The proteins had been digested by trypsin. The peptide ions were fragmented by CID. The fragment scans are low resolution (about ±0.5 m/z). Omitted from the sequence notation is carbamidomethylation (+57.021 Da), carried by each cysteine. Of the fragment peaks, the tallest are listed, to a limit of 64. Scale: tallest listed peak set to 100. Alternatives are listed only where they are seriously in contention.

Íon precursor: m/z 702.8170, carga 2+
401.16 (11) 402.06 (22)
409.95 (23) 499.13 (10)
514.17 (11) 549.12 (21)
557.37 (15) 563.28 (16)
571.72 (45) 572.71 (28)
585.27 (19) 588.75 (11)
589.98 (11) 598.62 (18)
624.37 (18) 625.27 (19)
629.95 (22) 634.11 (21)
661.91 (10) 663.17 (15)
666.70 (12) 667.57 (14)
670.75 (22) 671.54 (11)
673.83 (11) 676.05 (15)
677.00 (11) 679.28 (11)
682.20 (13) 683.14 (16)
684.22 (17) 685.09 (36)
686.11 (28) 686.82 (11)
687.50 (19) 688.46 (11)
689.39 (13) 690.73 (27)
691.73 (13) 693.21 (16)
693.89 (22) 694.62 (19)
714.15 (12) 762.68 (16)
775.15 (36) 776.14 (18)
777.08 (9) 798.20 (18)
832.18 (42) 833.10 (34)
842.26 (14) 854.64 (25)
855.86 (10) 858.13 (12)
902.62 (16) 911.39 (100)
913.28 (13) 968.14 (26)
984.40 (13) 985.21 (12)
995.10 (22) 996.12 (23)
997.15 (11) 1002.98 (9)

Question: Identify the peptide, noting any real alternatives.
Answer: FDM(+15.99)YGPEFGLGR
Est. probability: 99%

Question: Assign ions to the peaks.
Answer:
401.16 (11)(n/a) 402.06 (22)(y4)
409.95 (23)(b3) 499.13 (10)(n/a)
514.17 (11)(n/a) 549.12 (21)(y5)
557.37 (15)(n/a) 563.28 (16)(n/a)
571.72 (45)(y10²⁺) 572.71 (28)(n/a)
585.27 (19)(n/a) 588.75 (11)(n/a)
589.98 (11)(n/a) 598.62 (18)(n/a)
624.37 (18)(n/a) 625.27 (19)(n/a)
629.95 (22)(b5) 634.11 (21)(n/a)
661.91 (10)(n/a) 663.17 (15)(n/a)
666.70 (12)(n/a) 667.57 (14)(n/a)
670.75 (22)(n/a) 671.54 (11)(n/a)
673.83 (11)(n/a) 676.05 (15)(n/a)
677.00 (11)(n/a) 679.28 (11)(n/a)
682.20 (13)(n/a) 683.14 (16)(n/a)
684.22 (17)(n/a) 685.09 (36)(n/a)
686.11 (28)(n/a) 686.82 (11)(n/a)
687.50 (19)(n/a) 688.46 (11)(n/a)
689.39 (13)(n/a) 690.73 (27)(n/a)
691.73 (13)(n/a) 693.21 (16)(n/a)
693.89 (22)(n/a) 694.62 (19)(n/a)
714.15 (12)(n/a) 762.68 (16)(n/a)
775.15 (36)(y7) 776.14 (18)(y7+i)
777.08 (9)(n/a) 798.20 (18)(n/a)
832.18 (42)(y8) 833.10 (34)(n/a)
842.26 (14)(n/a) 854.64 (25)(n/a)
855.86 (10)(n/a) 858.13 (12)(n/a)
902.62 (16)(n/a) 911.39 (100)(n/a)
913.28 (13)(n/a) 968.14 (26)(n/a)
984.40 (13)(n/a) 985.21 (12)(n/a)
995.10 (22)(n/a) 996.12 (23)(n/a)
997.15 (11)(n/a) 1002.98 (9)(n/a)